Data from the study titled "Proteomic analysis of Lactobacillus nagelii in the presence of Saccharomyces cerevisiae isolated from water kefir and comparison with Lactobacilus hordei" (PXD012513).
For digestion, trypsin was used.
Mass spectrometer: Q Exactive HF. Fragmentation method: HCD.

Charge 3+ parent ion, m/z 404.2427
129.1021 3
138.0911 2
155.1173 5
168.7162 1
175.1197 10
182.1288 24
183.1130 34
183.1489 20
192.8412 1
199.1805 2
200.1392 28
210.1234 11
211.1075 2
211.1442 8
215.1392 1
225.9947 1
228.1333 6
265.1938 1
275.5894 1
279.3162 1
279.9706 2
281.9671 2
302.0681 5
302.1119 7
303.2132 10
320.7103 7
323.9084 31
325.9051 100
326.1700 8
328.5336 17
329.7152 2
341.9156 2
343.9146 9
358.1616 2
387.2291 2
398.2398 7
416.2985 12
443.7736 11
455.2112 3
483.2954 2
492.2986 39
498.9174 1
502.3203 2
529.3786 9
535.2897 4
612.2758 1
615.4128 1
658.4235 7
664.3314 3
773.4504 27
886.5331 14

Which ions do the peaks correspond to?
175.1197,y1 +R
303.2132,y2 +K
416.2985,y3 +L
529.3786,y4 +L
265.1938,y4²⁺
658.4235,y5 +E
329.7152,y5²⁺
773.4504,y6 +D
387.2291,y6²⁺
886.5331,y7 +L
443.7736,y7²⁺
492.2986,y8²⁺ +P
328.5336,y8³⁺
228.1333,b2 +QV
320.7103,y5-H2O²⁺
483.2954,y8-H2O²⁺
210.1234,b2-H2O
211.1075,b2-NH3
535.2897,b5-H2O
664.3314,b6-H2O
200.1392,a2
398.2398,precursor-H2O³⁺
183.1489,internal PL-CO
211.1442,internal PL
326.1700,internal PLD
358.1616,internal LDE
455.2112,internal PLDE

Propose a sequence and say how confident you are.
QVPLDELLKR
Confidence: 99%
Alternative assignments: none